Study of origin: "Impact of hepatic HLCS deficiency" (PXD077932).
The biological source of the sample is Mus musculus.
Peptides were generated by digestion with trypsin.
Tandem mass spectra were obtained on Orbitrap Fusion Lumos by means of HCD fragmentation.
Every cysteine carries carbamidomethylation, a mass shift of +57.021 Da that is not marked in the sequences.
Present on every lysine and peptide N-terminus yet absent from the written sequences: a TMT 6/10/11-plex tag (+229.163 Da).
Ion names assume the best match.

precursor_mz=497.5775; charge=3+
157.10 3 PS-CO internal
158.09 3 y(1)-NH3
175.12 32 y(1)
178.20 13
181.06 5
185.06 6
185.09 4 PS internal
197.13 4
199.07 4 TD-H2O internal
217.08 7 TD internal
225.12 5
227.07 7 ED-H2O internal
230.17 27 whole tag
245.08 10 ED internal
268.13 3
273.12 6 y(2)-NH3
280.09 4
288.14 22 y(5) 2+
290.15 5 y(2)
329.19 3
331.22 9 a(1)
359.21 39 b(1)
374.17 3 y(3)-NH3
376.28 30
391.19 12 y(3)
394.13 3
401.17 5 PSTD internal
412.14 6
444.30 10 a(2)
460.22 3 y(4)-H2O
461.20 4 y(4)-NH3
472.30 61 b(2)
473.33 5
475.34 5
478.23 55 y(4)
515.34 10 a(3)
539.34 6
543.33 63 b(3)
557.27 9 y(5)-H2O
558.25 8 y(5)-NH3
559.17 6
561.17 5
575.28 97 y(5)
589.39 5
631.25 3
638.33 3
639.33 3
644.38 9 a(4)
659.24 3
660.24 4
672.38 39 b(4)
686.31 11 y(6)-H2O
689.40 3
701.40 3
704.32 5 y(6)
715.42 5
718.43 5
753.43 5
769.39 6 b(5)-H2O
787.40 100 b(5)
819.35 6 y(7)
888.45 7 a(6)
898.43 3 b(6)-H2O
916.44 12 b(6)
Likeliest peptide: ELAEDEPSTDR
Posterior probability: 0.99
Formula: C58[13C]4H100N15[15N]O26 | Matched intensity: 83% | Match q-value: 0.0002